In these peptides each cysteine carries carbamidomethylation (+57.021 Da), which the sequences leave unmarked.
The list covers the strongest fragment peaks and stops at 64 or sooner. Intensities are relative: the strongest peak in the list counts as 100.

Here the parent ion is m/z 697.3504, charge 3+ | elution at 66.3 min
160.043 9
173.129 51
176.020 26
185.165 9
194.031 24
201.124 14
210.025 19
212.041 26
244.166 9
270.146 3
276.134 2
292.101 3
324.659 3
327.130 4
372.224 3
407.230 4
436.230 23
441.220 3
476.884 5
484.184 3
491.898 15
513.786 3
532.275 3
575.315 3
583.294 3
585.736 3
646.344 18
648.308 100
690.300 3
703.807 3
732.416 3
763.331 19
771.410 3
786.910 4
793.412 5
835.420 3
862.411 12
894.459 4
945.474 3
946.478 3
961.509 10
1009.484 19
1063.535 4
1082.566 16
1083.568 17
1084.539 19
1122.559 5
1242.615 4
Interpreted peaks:
436.230	y3
276.134	y4^2
648.308	y5
324.659	y5^2
763.331	y6
862.411	y7
1009.484	y8
1122.559	y9
786.910	y13^2
945.474	y16^2
201.124	b2
270.146	b3-18
1063.535	b10-18
532.275	b10-18^2
173.129	a2
327.130	internal-PDN
Putative peptide: SLSETHANKLFVDPDNFR
Conf.: 99%
Modifications: none
Monoisotopic mass: 2089.0229 Da
Precursor mass error: +3.1 ppm

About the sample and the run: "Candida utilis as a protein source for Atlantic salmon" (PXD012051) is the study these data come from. Sample from Salmo salar. Conditions of this sample: material: blood plasma. Protease used: trypsin. Which instrument? Q Exactive.